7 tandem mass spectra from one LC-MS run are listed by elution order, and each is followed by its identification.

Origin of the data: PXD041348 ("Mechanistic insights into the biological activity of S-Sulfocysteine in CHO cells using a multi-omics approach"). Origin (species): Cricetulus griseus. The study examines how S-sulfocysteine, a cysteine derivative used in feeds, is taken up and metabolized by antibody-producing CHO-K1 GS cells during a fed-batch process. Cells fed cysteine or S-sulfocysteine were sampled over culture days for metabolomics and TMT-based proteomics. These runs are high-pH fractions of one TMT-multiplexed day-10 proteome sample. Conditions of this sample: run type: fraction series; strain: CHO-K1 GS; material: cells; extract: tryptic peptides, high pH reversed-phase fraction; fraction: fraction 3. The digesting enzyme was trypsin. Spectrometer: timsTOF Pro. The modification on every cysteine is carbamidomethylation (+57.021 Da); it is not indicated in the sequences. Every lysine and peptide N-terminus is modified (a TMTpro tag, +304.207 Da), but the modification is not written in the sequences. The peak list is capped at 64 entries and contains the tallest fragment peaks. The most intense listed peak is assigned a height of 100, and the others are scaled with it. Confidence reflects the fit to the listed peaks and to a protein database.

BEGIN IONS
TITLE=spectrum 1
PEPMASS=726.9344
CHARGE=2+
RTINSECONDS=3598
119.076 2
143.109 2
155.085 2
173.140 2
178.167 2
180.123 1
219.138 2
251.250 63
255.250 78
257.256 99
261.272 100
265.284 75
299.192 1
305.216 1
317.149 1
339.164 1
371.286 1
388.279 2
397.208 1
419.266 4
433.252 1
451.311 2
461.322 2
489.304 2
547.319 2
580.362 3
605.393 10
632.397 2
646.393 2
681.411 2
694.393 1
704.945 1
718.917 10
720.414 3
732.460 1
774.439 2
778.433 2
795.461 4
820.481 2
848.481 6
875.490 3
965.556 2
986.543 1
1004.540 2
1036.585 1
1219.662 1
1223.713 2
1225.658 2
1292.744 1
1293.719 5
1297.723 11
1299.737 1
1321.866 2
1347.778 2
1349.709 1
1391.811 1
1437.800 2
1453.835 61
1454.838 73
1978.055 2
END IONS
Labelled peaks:
* 451.311 = y1 +K
* 605.393 = y3 +PG
* 820.481 = y5 +SQ
* 720.414 = b4
* 848.481 = b5 +Q
Peptide call: LSQSQPGK 90%
Explained intensity: 3% | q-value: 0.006 | Residues whose order the peaks leave open: L1-Q3, P6-G7

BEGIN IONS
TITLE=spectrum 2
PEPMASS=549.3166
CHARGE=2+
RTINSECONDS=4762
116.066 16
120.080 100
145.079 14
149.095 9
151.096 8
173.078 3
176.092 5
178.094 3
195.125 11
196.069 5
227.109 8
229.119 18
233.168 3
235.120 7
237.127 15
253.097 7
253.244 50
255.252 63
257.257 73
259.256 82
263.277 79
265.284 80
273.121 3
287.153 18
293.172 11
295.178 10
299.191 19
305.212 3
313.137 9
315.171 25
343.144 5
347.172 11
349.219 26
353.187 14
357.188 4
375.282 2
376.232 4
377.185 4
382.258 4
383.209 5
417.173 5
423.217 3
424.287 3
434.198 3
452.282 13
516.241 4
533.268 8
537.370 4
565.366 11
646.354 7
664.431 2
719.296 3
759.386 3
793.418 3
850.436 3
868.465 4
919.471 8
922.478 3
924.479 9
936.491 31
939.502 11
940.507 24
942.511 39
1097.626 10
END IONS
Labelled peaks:
* 434.198 = y4
* 533.268 = y5 +V
* 646.354 = y6 +I
* 452.282 = b1 +F
* 565.366 = b2 +I
* 664.431 = b3 +V
* 273.121 = y2-NH3
* 417.173 = y4-NH3
* 516.241 = y5-NH3
* 424.287 = a1
* 537.370 = a2
* 1097.626 = precursor
* 120.080 = imm. F
* 305.212 = cleaved tag
Peptide call: FIVGSDR 95%
Explained intensity: 17% | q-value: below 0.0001 | Residues whose order the peaks leave open: G4-R7

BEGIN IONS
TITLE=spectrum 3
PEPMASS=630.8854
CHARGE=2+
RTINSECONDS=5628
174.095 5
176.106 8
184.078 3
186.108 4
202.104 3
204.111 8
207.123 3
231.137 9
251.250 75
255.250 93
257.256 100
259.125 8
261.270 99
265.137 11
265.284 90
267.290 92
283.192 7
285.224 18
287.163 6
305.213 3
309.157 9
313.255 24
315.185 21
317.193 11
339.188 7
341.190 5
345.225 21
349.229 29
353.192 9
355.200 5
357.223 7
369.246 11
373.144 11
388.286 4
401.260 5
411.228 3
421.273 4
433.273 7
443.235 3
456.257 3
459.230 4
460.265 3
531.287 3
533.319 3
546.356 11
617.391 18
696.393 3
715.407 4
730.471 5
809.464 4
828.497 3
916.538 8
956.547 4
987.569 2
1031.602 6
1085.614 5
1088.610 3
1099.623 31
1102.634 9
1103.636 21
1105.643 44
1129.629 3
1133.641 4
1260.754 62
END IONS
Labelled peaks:
* 345.225 = y3 +AVR
* 531.287 = y5 +AD
* 715.407 = y7 +AI
* 828.497 = y8 +I
* 433.273 = b2 +GA
* 546.356 = b3 +I
* 617.391 = b4 +A
* 730.471 = b5 +I
* 916.538 = b7 +AD
* 987.569 = b8 +A
* 1260.754 = precursor
* 305.213 = cleaved tag
Peptide call: GAIAIADAVR 90%
Explained intensity: 13% | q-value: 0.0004 | Residues whose order the peaks leave open: G1-A2, A6-D7, V9-R10

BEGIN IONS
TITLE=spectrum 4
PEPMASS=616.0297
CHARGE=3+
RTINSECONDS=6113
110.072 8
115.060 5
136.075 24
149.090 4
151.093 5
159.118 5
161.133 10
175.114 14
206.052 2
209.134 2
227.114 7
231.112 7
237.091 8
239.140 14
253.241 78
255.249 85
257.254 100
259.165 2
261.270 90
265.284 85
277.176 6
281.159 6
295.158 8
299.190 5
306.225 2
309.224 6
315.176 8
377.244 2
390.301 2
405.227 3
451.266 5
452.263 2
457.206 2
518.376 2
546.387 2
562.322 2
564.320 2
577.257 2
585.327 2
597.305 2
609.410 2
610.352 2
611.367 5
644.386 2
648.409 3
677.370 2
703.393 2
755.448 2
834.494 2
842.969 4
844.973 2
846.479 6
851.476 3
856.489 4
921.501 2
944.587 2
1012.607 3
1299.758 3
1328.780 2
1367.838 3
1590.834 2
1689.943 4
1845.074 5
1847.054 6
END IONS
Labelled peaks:
* 451.266 = y3 +LYR
* 1012.607 = y5 +KE
* 564.320 = y6²⁺ +D
* 648.409 = b3 +LVM
* 390.301 = a1
* 610.352 = precursor-NH3³⁺
* 136.075 = imm. Y
Peptide call: LVMADKELYR 90%
Explained intensity: 6% | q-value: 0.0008 | Residues whose order the peaks leave open: L1-M3, K6-E7, L8-R10

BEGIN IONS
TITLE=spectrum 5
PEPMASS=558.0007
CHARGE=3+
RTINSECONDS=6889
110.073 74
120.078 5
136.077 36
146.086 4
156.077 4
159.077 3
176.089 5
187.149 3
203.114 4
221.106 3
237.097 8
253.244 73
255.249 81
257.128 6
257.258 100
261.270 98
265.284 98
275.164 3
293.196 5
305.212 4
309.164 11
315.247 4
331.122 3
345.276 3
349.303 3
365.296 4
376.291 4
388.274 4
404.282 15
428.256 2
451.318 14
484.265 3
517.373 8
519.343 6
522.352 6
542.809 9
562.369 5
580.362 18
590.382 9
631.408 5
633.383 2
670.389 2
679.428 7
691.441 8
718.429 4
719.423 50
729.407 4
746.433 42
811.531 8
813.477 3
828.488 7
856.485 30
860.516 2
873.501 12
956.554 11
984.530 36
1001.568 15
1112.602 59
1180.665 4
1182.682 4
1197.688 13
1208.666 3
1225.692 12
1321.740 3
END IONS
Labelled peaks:
* 451.318 = y1 +K
* 522.352 = y2 +A
* 813.477 = y4 +YQ
* 404.282 = b1 +V
* 631.408 = b3 +LN
* 746.433 = b4 +D
* 633.383 = y3-NH3
* 729.407 = b4-NH3
* 376.291 = a1
* 136.077 = imm. Y
* 305.212 = cleaved tag
Peptide call: VLNDIYQAK 90%
Explained intensity: 12% | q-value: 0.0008 | Residues whose order the peaks leave open: L2-N3, Y6-Q7
Likely co-fragmented peptide: TLAEHQQLIPLVEK (4+, m/z 557.59): b2 519.343, y2 580.362, b3 590.382, y3 679.428, b4 719.423, b5 856.485, b7 1112.602

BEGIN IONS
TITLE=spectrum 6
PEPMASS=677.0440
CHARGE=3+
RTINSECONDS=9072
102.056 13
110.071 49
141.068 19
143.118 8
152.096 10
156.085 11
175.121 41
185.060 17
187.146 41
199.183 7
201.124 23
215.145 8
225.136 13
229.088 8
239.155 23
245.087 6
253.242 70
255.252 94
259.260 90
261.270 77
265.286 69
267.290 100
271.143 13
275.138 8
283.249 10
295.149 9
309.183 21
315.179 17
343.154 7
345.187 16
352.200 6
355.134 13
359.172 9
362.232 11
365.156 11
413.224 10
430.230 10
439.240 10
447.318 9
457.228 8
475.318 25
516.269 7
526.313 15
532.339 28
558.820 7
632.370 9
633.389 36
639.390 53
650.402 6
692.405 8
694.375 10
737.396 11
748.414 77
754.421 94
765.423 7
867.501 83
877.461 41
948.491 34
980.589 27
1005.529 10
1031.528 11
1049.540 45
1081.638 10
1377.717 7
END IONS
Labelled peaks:
* 175.121 = y1 +R
* 413.224 = y3 +TH
* 526.313 = y4 +I
* 639.390 = y5 +I
* 754.421 = y6 +D
* 867.501 = y7 +I
* 980.589 = y8 +I
* 1081.638 = y9 +T
* 362.232 = b1 +G
* 475.318 = b2 +I
* 532.339 = b3 +G
* 633.389 = b4 +T
* 748.414 = b5 +D
* 877.461 = b6 +E
* 948.491 = b7 +A
* 1049.540 = b8 +T
* 295.149 = y2-NH3
* 737.396 = y6-NH3
* 1031.528 = b8-H2O
* 447.318 = a2
* 102.056 = imm. E
* 110.071 = imm. H
Peptide call: GIGTDEATIIDIITHR 99%
Explained intensity: 44% | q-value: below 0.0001 | Residues whose order the peaks leave open: T14-H15

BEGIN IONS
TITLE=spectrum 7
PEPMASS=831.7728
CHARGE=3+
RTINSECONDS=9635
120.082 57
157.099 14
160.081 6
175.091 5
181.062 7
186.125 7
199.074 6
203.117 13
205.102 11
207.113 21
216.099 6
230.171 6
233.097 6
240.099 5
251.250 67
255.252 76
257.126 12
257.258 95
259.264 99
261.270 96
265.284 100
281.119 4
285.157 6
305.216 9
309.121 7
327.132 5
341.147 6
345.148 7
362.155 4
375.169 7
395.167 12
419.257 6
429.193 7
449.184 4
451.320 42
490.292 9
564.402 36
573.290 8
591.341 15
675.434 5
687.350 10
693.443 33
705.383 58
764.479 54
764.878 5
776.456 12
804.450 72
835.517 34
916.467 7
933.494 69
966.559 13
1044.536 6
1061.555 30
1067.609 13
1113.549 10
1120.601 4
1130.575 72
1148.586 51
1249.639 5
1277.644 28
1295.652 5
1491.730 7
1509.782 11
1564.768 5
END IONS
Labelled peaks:
* 451.320 = y1 +K
* 564.402 = y2 +I
* 693.443 = y3 +E
* 764.479 = y4 +A
* 835.517 = y5 +A
* 966.559 = y6 +M
* 1067.609 = y7 +T
* 419.257 = b1 +N
* 490.292 = b2 +A
* 591.341 = b3 +T
* 705.383 = b4 +N
* 804.450 = b5 +V
* 933.494 = b6 +E
* 1061.555 = b7 +Q
* 1148.586 = b8 +S
* 1295.652 = b9 +F
* 675.434 = y3-H2O
* 916.467 = b6-NH3
* 1044.536 = b7-NH3
* 1130.575 = b8-H2O
* 1277.644 = b9-H2O
* 776.456 = a5
* 205.102 = MT-CO internal
* 216.099 = TN internal
* 233.097 = MT internal
* 375.169 = TMAA internal
* 120.082 = imm. F
* 305.216 = cleaved tag
Peptide call: NATNVEQSFMTMAAEIK 99%
Explained intensity: 50% | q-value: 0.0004 | Residues whose order the peaks leave open: none